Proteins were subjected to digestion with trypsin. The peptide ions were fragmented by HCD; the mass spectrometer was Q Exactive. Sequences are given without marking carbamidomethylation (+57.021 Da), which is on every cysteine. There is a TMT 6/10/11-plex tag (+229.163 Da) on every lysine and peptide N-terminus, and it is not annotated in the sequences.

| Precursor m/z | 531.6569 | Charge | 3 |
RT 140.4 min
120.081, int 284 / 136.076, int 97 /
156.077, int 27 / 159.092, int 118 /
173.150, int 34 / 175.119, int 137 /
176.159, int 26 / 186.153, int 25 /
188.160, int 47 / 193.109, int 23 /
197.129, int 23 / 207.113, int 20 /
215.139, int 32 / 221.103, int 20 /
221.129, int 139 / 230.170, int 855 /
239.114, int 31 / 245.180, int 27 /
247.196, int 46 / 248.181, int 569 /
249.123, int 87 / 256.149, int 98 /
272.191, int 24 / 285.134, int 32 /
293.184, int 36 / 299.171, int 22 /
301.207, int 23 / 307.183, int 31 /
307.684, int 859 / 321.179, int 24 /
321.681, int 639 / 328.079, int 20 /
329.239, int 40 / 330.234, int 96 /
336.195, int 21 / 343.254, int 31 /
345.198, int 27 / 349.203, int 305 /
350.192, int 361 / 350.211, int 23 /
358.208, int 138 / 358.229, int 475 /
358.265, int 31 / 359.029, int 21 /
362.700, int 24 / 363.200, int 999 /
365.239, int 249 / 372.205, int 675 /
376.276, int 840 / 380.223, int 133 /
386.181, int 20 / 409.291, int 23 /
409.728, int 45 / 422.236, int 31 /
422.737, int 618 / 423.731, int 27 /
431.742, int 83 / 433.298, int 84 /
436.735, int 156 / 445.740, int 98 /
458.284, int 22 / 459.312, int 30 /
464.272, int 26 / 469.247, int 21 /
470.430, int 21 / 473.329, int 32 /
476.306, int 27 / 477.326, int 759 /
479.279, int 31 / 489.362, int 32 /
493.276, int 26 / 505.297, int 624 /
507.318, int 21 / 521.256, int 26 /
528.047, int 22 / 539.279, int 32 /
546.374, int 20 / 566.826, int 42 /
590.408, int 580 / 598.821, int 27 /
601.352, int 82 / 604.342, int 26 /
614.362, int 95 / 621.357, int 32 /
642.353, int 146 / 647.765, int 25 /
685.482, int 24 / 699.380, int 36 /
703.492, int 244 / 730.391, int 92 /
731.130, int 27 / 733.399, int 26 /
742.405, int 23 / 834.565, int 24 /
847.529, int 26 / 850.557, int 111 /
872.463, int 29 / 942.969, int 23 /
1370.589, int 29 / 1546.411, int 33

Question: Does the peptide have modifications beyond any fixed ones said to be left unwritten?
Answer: The answer is no.

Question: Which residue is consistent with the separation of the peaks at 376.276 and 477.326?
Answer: With a residue mass of 101.048, threonine (T) matches the gap of 101.050.

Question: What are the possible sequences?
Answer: QFHTFLLTK (prob. 99%)

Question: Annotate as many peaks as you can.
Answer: {"Imm-F": 120.08, "internal LT-H2O": 197.13, "internal LT": 215.14, "internal HT-H2O": 221.10, "internal TF-CO": 221.13, "tag ion": 230.17, "internal HT": 239.11, "internal TF": 249.12, "internal FH": 285.13, "b3++": 321.68, "a1": 330.23, "b1": 358.23, "y1-H2O": 358.27, "b4-H2O++": 363.20, "b4++": 372.21, "y1": 376.28, "internal FHT": 386.18, "b5-H2O++": 436.74, "b5++": 445.74, "y2-H2O": 459.31, "y6++": 476.31, "y2": 477.33, "b6-H2O++": 493.28, "b2": 505.30, "y3": 590.41, "a3": 614.36, "b3": 642.35, "y4-H2O": 685.48, "y4": 703.49, "y5": 850.56, "b5-H2O": 872.46}

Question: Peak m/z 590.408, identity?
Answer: m/z 590.408 is assigned as y3, that is, the last 3 residues (LTK), charge 1+.

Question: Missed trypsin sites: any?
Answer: There are none.